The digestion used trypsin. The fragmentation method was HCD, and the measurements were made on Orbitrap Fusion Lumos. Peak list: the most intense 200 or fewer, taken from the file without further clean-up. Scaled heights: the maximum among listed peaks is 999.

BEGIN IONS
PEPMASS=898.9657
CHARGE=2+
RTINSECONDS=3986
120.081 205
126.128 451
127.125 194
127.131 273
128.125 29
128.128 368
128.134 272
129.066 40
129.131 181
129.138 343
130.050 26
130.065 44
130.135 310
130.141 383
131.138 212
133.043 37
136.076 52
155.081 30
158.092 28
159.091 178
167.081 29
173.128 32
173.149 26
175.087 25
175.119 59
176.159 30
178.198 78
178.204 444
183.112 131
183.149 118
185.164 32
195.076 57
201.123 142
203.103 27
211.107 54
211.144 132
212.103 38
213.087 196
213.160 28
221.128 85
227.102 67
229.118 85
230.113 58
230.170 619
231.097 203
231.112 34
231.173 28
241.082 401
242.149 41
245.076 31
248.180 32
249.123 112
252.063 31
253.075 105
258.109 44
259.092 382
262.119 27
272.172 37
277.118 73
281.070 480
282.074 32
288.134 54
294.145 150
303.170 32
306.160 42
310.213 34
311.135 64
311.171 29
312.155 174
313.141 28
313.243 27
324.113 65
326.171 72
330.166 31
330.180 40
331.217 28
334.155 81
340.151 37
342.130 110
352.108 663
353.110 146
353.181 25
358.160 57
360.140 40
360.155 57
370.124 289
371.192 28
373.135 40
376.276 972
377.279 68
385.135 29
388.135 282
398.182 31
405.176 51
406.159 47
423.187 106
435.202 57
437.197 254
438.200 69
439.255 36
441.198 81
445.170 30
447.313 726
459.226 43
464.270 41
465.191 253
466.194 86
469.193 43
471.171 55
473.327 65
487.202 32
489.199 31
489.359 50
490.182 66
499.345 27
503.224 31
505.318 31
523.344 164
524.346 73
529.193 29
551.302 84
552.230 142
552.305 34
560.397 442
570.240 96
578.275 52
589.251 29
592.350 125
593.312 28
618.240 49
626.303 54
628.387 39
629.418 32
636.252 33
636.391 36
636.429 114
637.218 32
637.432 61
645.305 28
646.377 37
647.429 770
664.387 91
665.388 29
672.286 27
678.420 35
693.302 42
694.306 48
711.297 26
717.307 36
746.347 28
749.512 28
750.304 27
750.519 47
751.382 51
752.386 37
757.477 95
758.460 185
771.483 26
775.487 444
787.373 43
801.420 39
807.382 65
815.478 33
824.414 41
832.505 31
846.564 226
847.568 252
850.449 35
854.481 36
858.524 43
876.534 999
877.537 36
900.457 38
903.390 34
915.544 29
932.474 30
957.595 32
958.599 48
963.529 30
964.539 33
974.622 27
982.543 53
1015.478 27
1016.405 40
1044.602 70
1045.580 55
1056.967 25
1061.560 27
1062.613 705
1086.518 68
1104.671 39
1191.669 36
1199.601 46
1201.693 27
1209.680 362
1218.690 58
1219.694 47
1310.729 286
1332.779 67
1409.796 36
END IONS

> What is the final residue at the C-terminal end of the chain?
Lysine (K).

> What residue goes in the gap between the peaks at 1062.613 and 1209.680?
Subtraction gives 147.067, which matches the residue mass of phenylalanine (F) (147.068).

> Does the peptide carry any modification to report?
Yes, this peptide has a TMT 6/10/11-plex tag on K13.

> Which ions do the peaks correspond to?
- 120.081: immonium F
- 126.128: tag reporter
- 127.125: tag reporter
- 127.131: tag reporter
- 128.125: tag reporter
- 128.128: tag reporter
- 128.134: tag reporter
- 129.131: tag reporter
- 129.138: tag reporter
- 130.135: tag reporter
- 130.141: tag reporter
- 131.138: tag reporter
- 159.091: immonium W
- 173.128: VT-CO internal
- 183.112: VT-H2O internal
- 201.123: VT internal
- 211.107: EV-H2O internal
- 212.103: TQ-H2O internal
- 221.128: TF-CO internal
- 229.118: EV internal
- 230.113: TQ internal
- 230.170: cleaved tag
- 231.097: a2+
- 231.112: TF-H2O internal
- 231.173: cleaved tag M+1
- 241.082: b2-H2O+
- 249.123: TF internal
- 259.092: b2+
- 288.134: WT internal
- 306.160: FW-CO internal
- 312.155: EVT-H2O internal
- 330.166: EVT internal
- 334.155: FW internal
- 340.151: EEV-H2O internal
- 358.160: EEV internal
- 360.140: a3+
- 370.124: b3-H2O+
- 376.276: y1+
- 377.279: y1+ M+1
- 388.135: b3+
- 435.202: TFW internal
- 447.313: y2+
- 469.193: b4-H2O+
- 487.202: b4+
- 503.224: WTQS internal
- 560.397: y3+
- 570.240: b5-H2O+
- 629.418: y4-H2O+
- 647.429: y4+
- 717.307: b6-H2O+
- 757.477: y5-H2O+
- 758.460: y5-NH3+
- 775.487: y5+
- 858.524: y6-H2O+
- 876.534: y6+
- 877.537: y6+ M+1
- 903.390: b7-H2O+
- 1044.602: y7-H2O+
- 1045.580: y7-NH3+
- 1062.613: y7+
- 1191.669: y8-H2O+
- 1209.680: y8+
- 1310.729: y9+
- 1409.796: y10+

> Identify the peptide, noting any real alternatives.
{"EEEVTFWTQSLAK(tmt)": "99%"}